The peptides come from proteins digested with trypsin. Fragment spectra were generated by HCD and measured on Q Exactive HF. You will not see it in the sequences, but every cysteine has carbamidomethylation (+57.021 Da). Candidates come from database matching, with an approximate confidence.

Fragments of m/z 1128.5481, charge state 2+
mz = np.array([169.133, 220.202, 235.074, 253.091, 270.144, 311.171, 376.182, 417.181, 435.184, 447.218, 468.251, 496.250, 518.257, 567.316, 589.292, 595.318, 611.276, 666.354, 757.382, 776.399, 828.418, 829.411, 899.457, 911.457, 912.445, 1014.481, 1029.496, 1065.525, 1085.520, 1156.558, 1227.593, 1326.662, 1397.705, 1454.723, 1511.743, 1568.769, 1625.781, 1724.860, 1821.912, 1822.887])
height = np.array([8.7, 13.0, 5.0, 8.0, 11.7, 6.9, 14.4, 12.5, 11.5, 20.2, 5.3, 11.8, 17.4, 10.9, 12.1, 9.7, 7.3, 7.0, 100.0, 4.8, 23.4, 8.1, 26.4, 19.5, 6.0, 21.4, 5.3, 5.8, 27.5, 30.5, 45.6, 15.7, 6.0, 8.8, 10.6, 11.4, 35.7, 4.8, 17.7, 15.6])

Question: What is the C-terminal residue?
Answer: Lysine, written K.

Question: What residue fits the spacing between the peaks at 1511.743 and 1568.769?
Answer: The spacing of 57.026 matches glycine (G), whose residue mass is 57.021.

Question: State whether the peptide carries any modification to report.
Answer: Yes. To report: oxidation on M4.

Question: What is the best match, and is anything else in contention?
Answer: LSSM[Oxidation]PVGGGGAVAAADAAPAAAAGGDK (confidence 0.99)

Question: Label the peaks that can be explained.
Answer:
757.382,y9
1227.593,y15
1625.781,y21
1156.558,y14
1085.520,y13
899.457,y11
828.418,y10
1014.481,y12
447.218,y5
911.457,y23^2
1821.912,y23
518.257,y6
1326.662,y16
376.182,y4
417.181,b4-H2O
589.292,y7
270.144,b3-H2O
435.184,b4
1568.769,y20
567.316,b6-CH4SO
1511.743,y19
1454.723,y18
311.171,int PVGG
1397.705,y17
1029.496,b12
235.074,int SM[Oxidation]
1724.860,y22

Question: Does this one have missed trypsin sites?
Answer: Zero.

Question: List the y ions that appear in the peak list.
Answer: y4, y5, y6, y7, y9, y10, y11, y12, y13, y14, y15, y16, y17, y18, y19, y20, y21, y22 and y23.